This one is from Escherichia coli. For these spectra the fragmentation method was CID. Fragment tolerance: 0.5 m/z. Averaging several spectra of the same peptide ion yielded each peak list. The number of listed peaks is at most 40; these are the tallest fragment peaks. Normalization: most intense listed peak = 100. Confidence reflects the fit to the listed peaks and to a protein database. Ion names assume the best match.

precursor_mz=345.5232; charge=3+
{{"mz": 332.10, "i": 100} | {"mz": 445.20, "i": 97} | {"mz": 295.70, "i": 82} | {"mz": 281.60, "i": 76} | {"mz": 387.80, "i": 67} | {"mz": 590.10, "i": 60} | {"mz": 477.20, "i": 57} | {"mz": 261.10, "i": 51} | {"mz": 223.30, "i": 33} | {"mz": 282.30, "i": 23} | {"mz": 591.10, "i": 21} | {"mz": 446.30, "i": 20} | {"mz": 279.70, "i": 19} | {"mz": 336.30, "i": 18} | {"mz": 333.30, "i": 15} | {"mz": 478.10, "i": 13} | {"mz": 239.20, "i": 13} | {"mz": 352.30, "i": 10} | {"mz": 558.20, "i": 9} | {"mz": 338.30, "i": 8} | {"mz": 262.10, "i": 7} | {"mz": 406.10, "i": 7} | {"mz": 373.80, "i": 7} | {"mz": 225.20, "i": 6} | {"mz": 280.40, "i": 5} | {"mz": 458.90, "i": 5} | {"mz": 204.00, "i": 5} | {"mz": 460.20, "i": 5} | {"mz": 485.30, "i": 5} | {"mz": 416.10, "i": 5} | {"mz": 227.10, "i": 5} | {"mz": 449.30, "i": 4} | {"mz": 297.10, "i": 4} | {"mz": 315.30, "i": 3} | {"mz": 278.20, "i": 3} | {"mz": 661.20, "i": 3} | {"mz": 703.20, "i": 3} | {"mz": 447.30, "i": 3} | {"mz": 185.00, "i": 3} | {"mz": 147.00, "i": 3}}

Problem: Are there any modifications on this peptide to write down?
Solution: Yes, it is modified: oxidation on M1.

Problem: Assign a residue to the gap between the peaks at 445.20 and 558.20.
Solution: For a gap of 113.00, the match is leucine or isoleucine (L/I), with residue mass 113.08.

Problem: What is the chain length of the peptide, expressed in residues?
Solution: 9 residues long.

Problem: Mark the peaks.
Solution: y1 147.00, y4 445.20, y4^2 223.30, y5 558.20, y5^2 279.70, b4 477.20, b4^2 239.20, b5 590.10, b5^2 295.70, b6 661.20, b7^2 387.80, y4+i 446.30, b4+i 478.10, b5+i 591.10

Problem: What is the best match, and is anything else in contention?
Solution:
1) M(ox)SIEIANIK (prob. 90%)

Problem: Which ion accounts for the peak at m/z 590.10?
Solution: The m/z 590.10 peak is b5, meaning the first 5 residues (MSIEI), charge 1+.

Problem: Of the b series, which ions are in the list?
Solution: b4, b5, b6 and b7.

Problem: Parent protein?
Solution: Sulfate/thiosulfate import ATP-binding protein CysA (cysA, P16676), residues 1 to 9.

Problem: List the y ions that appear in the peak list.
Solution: y1, y4 and y5.